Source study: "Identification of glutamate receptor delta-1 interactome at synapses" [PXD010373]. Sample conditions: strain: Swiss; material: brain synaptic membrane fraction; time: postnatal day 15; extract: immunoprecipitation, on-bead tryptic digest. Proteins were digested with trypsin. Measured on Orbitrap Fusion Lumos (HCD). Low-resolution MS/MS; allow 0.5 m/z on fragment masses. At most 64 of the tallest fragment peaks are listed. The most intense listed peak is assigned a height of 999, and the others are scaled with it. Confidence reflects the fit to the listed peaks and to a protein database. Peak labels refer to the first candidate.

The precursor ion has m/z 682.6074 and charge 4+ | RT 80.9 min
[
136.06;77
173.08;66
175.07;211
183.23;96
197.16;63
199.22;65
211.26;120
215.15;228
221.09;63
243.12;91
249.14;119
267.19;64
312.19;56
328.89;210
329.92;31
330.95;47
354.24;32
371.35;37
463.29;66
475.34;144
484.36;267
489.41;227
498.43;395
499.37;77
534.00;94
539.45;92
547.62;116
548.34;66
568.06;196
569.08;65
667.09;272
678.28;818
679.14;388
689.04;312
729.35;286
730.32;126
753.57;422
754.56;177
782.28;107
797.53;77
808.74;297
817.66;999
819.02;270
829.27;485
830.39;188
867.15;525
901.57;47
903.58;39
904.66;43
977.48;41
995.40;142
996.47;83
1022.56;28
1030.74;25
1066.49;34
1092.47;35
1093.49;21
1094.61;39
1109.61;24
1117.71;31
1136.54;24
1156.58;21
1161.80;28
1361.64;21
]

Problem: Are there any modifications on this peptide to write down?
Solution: Negative.

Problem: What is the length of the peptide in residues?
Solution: The peptide is 22 residues long.

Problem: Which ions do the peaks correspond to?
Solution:
y1 +R: 175.07
y5++: 328.89
y9++: 568.06
y11++ +LE: 689.04
y12++ +E: 753.57
y13++ +Q: 817.66
y14++ +V: 867.15
y20+++: 829.27
b2 +EL: 243.12
b6: 729.35
b8 +EH: 995.40
b8++: 498.43
b9 +V: 1094.61
b9++: 547.62
b13++: 797.53
b20+++: 819.02
y9-NH3: 1117.71
b3-H2O: 312.19
b8-H2O: 977.48
a2: 215.15
a9: 1066.49
y16+++ or b11-H2O++: 667.09
y13-H2O++ or y13-NH3++: 808.74
p-H2O++++: 678.28
immonium Y: 136.06
b6 M+1: 730.32
b8 M+1: 996.47

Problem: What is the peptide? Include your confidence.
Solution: {"ELSQRDEHVQELESYIDRLLVR": "99%"}

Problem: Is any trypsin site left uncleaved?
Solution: Uncut after R5 and R18; total 2.

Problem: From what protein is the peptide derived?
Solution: Rab11 family-interacting protein 5 (Rab11fip5, Q8R361), residues 607 to 628.